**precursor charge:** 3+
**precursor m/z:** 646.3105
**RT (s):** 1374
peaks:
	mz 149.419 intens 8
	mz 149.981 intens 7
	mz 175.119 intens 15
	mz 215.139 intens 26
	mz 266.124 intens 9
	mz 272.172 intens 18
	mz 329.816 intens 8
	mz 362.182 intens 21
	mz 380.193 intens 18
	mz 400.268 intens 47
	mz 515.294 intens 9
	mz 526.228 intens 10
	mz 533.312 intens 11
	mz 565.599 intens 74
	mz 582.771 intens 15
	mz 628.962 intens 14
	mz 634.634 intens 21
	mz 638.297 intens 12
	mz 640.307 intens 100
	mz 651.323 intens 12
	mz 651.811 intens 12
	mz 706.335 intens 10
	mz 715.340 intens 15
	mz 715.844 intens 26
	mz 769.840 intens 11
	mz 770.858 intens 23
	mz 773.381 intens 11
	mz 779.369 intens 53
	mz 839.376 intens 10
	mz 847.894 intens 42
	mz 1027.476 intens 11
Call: EIHQQRQEDEEDKPR (prob. 0.99)
Mods: none | Elemental formula: C78H125N27O31 | Monoisotopic mass: 1935.9035 Da | Backbone bonds with an ion: 8 of 14 | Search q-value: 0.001 | From protein: Solute carrier family 38 member 10 (SLC38A10, Q9HBR0) | Order not fixed by the main ion series: E1-I2, Q5-D9
Fragment matches:
ion	m/z
y1	175.119
a2	215.139
internal-HQ	266.124
y2	272.172
b3-H2O	362.182
b3	380.193
y3	400.268
y4	515.294
y13³⁺	565.599
b9²⁺	582.771
b10-H2O²⁺	638.297
parent-H2O³⁺	640.307
y11-H2O²⁺	706.335
y11²⁺	715.340
y11²⁺+i	715.844
y12-NH3²⁺	770.858
y6	773.381
y12²⁺	779.369
y13-NH3²⁺	839.376
y13²⁺	847.894

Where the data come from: The study covers Homo sapiens and Mus musculus. Proteins were digested with trypsin. Instrument = Q Exactive.